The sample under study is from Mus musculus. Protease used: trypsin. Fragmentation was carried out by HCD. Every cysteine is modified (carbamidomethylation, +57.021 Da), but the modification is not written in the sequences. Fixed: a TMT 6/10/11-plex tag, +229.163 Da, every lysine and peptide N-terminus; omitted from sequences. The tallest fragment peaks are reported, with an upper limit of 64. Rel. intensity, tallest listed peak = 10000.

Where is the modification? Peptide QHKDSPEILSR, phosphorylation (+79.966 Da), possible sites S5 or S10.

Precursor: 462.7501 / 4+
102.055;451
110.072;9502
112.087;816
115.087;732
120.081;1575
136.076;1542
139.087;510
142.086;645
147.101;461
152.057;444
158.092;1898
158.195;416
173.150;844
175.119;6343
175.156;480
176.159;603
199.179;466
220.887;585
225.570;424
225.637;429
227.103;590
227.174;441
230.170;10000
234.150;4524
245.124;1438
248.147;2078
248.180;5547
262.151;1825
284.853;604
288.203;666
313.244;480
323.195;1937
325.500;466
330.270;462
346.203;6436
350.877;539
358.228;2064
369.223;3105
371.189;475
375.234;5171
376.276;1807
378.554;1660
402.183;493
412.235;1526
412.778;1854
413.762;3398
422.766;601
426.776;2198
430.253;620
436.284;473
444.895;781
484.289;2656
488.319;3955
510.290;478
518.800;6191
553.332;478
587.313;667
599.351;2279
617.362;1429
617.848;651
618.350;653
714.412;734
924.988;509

The site is S5, and the peptide is written QHKDS(+79.97)PEILSR. y2 at 262.151, y3 at 375.234 and y4 at 488.319 can be matched with the modification on S5, but not with it on S10.

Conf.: very strong
Labelled peaks: tag ion at 230.170; immonium H at 110.072; y1 at 175.119; b5-H3PO4 2+ at 518.800; y3 at 375.234; y4 at 488.319; b4 2+ at 484.289; y5-H2O at 599.351; b3 2+ at 426.776; b2 2+ at 248.147; b1 at 358.228; b4 3+ at 323.195; y1-NH3 at 158.092; y2 at 262.151; y2-NH3 at 245.124; y5 at 617.362; immonium R-NH3 at 112.087; y6 at 714.412; b3 3+ at 284.853; int. PE at 227.103; int. IL-CO at 199.179; immonium E at 102.055; int. IL at 227.174